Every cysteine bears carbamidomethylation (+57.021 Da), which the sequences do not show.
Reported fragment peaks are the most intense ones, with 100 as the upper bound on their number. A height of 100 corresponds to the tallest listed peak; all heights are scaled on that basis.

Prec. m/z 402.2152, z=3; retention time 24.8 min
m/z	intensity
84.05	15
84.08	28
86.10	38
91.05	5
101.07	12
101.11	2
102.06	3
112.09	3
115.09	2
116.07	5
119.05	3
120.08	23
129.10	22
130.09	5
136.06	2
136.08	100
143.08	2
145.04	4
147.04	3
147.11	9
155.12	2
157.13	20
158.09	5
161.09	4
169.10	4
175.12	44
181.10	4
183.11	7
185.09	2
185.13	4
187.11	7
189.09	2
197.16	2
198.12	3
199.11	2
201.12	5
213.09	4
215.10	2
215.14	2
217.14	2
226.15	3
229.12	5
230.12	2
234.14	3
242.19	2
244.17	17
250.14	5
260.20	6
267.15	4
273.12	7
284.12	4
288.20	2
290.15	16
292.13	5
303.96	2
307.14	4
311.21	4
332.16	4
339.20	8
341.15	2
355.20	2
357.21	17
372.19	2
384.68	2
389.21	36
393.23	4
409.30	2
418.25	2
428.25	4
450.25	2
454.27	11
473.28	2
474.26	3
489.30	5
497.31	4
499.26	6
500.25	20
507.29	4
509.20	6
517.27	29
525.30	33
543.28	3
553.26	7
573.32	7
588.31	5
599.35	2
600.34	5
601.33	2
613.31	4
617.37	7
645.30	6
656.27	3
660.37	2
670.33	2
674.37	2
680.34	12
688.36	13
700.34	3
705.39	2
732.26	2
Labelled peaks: 175.12 = y1 +R; 290.15 = y2 +D; 389.21 = y3 +V; 517.27 = y4 +Q; 680.34 = y5 +Y; 242.19 = b2 +KL; 357.21 = b3 +D; 454.27 = b4 +P; 525.30 = b5 +A; 688.36 = b6 +Y; 158.09 = y1-NH3; 273.12 = y2-NH3; 372.19 = y3-NH3; 499.26 = y4-H2O; 500.25 = y4-NH3; 250.14 = y4-H2O^2; 332.16 = y5-NH3^2; 339.20 = b3-H2O; 507.29 = b5-H2O; 101.11 = a1; 497.31 = a5; 660.37 = a6; 169.10 = int(PA); 185.09 = int(DP-CO); 187.11 = int(VD-CO); 201.12 = int(LD-CO); 213.09 = int(DP); 215.10 = int(VD); 229.12 = int(LD); 284.12 = int(DPA); 292.13 = int(YQ); 84.05 = imm Q-NH3; 84.08 = imm K-NH3; 86.10 = imm L/I; 101.07 = imm Q; 112.09 = imm R-NH3; 136.08 = imm Y
Peptide candidates: {"KLDPAYQVDR": "99%"}
Molecular formula: C53H85N15O17
Theoretical neutral mass: 1203.6248 Da
Matched intensity: 64%
Bonds covered: 8 of 9
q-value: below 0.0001

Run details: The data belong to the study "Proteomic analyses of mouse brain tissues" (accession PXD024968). Organism(s): Mus musculus. The digesting enzyme was trypsin. Spectra were acquired by HCD fragmentation; the instrument was Q Exactive HF.